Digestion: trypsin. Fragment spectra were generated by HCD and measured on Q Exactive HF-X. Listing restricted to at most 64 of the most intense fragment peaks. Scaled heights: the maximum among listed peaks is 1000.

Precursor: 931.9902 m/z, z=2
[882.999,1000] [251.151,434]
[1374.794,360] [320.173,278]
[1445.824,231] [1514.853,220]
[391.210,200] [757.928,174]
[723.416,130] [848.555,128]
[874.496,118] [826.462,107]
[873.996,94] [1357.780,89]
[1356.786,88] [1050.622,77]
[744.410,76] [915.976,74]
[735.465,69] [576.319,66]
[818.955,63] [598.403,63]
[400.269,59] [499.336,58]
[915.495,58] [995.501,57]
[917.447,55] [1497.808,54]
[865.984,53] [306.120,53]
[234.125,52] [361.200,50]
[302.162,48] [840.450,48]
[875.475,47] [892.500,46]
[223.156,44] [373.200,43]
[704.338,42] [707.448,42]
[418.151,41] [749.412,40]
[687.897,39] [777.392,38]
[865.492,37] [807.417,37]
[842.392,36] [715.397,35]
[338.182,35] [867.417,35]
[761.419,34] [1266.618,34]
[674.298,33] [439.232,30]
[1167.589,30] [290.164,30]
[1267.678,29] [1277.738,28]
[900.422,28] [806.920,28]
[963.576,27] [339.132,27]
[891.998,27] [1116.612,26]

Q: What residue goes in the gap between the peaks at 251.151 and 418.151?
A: The match is serine (S) with phosphorylation: gap 167.000, residue mass 166.998.

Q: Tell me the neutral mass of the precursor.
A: 1861.966 Da, from (m/z − 1.00728) × 2.

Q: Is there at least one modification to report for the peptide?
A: Yes, this peptide has phosphorylation on S3.

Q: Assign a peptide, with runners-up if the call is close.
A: LHS(+79.97)APNLSDLHVVRPK (99%)

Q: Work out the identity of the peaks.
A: 882.999 [precursor-H3PO4^2]; 251.151 [b2]; 1374.794 [y12]; 320.173 [b3-H3PO4]; 1445.824 [y13]; 1514.853 [y14-H3PO4]; 391.210 [b4-H3PO4]; 757.928 [y14-H3PO4^2]; 723.416 [y13^2]; 848.555 [y7]; 826.462 [y15-H3PO4^2]; 1357.780 [y12-H2O iso1]; 1356.786 [y12-H2O]; 735.465 [y6]; 598.403 [y5]; 400.269 [y3]; 499.336 [y4]; 917.447 [b9-H3PO4]; 223.156 [a2]; 418.151 [b3]; 687.897 [y12^2]; 807.417 [y14^2 iso1]; 715.397 [b7-H3PO4]; 761.419 [b14-H3PO4^2]; 1167.589 [b11-H3PO4]; 1277.738 [y11]; 806.920 [y14^2]; 963.576 [y8]

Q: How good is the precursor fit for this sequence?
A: m/z calculated: 931.9855. Resulting error: +5.1 ppm.

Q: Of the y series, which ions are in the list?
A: y3, y4, y5, y6, y7, y8, y11, y12, y13 and y14.

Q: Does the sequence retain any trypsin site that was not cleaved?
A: None were missed.